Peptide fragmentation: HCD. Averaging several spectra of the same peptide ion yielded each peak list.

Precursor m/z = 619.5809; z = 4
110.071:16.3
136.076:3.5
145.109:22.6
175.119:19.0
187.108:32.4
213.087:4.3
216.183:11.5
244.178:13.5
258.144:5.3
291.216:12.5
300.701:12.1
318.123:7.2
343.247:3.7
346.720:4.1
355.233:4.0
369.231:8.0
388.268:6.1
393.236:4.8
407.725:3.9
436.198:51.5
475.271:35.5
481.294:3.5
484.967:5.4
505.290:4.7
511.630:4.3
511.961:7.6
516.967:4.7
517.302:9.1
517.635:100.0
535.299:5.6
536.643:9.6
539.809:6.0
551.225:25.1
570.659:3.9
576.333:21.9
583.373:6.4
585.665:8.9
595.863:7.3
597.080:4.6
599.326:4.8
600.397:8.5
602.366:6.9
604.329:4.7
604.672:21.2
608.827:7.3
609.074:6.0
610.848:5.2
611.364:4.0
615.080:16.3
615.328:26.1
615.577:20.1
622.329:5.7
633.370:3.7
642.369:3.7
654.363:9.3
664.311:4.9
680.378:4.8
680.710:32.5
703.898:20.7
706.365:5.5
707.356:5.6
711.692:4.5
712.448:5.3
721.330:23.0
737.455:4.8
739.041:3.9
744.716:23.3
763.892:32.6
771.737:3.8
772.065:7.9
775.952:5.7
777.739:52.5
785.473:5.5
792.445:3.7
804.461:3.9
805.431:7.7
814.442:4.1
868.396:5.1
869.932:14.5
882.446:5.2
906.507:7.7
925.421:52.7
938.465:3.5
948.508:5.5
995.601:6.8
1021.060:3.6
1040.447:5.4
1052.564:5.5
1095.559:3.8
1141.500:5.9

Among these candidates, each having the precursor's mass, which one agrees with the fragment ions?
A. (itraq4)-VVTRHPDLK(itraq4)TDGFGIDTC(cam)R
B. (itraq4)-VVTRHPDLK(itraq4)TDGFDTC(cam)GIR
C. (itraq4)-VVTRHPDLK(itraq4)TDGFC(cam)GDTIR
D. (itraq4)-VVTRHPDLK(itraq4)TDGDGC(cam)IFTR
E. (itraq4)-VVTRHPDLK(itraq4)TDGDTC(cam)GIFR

A ((itraq4)-VVTRHPDLK(itraq4)TDGFGIDTC(cam)R).

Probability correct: 99%
Assigned peaks:
m/z 175.119: y1
m/z 436.198: y3
m/z 551.225: y4
m/z 664.311: y5
m/z 721.330: y6
m/z 868.396: y7
m/z 925.421: y8
m/z 1040.447: y9
m/z 1141.500: y10
m/z 707.356: y11++
m/z 763.892: y12++
m/z 869.932: y14++
m/z 938.465: y15++
m/z 711.692: y17+++
m/z 744.716: y18+++
m/z 244.178: b1
m/z 343.247: b2
m/z 600.397: b4
m/z 300.701: b4++
m/z 737.455: b5
m/z 369.231: b5++
m/z 475.271: b7++
m/z 775.952: b11++
m/z 517.635: b11+++
m/z 804.461: b12++
m/z 536.643: b12+++
m/z 585.665: b13+++
m/z 906.507: b14++
m/z 604.672: b14+++
m/z 642.369: b15+++
m/z 680.710: b16+++
m/z 318.123: y2-NH3
m/z 583.373: b4-NH3
m/z 216.183: a1
m/z 615.080: precursor-H2O++++
m/z 615.328: precursor-NH3++++
m/z 213.087: internal-PD
m/z 602.366: internal-DLK(itraq4)T
m/z 814.442: internal-PDLK(itraq4)TD
m/z 110.071: H immonium
m/z 145.109: cleaved tag
m/z 615.577: precursor-NH3++++ iso1